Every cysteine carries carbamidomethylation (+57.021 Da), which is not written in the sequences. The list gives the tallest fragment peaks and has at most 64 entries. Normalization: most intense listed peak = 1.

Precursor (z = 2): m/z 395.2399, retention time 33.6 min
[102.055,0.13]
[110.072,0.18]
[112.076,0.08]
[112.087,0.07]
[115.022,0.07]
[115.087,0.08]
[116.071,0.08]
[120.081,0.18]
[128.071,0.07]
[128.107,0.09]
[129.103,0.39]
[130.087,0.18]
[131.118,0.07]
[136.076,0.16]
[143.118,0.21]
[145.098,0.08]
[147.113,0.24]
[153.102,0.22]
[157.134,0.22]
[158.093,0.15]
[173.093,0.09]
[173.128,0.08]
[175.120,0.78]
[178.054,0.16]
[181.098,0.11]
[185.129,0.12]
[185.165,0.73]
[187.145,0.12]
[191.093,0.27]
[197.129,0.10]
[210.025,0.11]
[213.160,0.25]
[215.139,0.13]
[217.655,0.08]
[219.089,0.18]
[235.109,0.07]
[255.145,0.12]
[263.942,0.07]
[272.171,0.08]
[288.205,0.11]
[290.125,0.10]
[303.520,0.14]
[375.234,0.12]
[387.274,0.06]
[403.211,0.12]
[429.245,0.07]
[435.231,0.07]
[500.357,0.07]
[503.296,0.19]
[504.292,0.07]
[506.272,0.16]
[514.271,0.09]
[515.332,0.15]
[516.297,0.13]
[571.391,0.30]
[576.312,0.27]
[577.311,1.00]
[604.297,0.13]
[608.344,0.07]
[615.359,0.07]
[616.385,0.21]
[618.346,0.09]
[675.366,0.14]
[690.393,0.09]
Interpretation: VIAAYPR
Assignment confidence: 0.90
Elemental formula: C37H60N10O9
Precursor error: +13.6 ppm
Cleavages seen: 6 of 6
Protein match: Large ribosomal subunit protein uL24 (rplX, A0ABT6T993)
Location: 37-43
Measured neutral mass: 788.465 Da
Order not fixed by the main ion series: none
Fragment ions:
175.12: y1
272.17: y2
435.23: y3
506.27: y4
577.31: y5
690.39: y6
213.16: b2
615.36: b6
158.09: y1-NH3
255.15: y2-NH3
185.17: a2
112.09: imm R-NH3
136.08: imm Y

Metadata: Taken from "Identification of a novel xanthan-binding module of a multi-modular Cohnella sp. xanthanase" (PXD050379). Taxonomy: Cohnella sp. Conditions of this sample: strain: 56 VKM B-36720; genome: JAZDQE000000000; material: culture supernatant (secretome); extract: in-gel tryptic digest. Proteins were cut into peptides with trypsin. Mass spectrometer: Q Exactive HF. Fragmentation method: HCD.